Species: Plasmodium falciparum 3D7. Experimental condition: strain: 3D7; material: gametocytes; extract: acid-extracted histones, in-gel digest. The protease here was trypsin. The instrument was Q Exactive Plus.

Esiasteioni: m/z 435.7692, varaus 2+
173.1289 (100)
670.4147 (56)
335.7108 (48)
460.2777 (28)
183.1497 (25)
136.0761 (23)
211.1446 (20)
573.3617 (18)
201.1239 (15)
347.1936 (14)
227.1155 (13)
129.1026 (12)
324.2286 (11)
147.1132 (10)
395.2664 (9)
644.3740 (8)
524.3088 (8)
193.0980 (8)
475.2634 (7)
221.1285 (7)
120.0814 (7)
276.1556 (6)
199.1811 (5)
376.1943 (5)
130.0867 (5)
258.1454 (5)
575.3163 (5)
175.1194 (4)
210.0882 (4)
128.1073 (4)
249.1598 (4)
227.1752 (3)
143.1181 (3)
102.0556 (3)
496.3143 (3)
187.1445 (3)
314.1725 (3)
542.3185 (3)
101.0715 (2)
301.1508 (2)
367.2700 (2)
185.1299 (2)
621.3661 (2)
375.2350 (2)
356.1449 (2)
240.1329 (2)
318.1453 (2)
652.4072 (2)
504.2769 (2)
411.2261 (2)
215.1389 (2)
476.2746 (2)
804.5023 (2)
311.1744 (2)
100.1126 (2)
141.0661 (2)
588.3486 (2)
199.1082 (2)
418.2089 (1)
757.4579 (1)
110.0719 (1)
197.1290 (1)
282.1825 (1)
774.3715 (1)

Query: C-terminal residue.
Lysine, i.e. K.

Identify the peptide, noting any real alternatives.
#1 SLPLLAEK [near certain, 99%]

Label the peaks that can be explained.
mz,ion
102.06,imm E
129.10,y1-H2O
130.09,y1-NH3
147.11,y1
173.13,a2
183.15,internal LP-CO
185.13,internal LA
199.18,internal LL-CO
201.12,b2
211.14,internal LP
227.18,internal LL
258.15,y2-H2O
276.16,y2
314.17,internal LAE
324.23,internal LPL
335.71,y6++
347.19,y3
395.27,internal PLLA
460.28,y4
524.31,internal PLLAE
573.36,y5
652.41,y6-H2O
670.41,y6

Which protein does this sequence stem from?
Uncharacterized protein (PF3D7_0625700, C6KT93), residues 25 to 32.